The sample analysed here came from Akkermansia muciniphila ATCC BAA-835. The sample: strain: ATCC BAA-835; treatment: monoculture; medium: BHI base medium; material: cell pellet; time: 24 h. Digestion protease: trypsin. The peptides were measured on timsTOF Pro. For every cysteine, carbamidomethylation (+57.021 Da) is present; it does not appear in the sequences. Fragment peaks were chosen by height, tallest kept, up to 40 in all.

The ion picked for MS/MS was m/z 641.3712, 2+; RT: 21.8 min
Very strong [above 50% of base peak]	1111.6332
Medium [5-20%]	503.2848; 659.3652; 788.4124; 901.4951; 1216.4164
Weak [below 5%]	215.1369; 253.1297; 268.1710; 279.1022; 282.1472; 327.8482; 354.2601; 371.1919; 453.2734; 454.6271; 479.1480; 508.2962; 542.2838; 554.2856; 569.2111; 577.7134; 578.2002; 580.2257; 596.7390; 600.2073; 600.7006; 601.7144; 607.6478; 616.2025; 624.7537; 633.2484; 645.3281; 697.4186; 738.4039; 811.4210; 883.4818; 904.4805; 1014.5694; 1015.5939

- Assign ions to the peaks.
  503.2848 [y4]; 659.3652 [y6]; 788.4124 [y7]; 883.4818 [y8-H2O]; 901.4951 [y8]; 1014.5694 [y9]; 1111.6332 [y10]

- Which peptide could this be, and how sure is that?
  GLPILEGVELNK
Reliability: confident

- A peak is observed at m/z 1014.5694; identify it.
  That's y9 at m/z 1014.5694, in other words the last 9 residues (ILEGVELNK), charge 1+.

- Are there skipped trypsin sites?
  No, none.

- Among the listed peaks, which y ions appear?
  y4, y6, y7, y8, y9 and y10.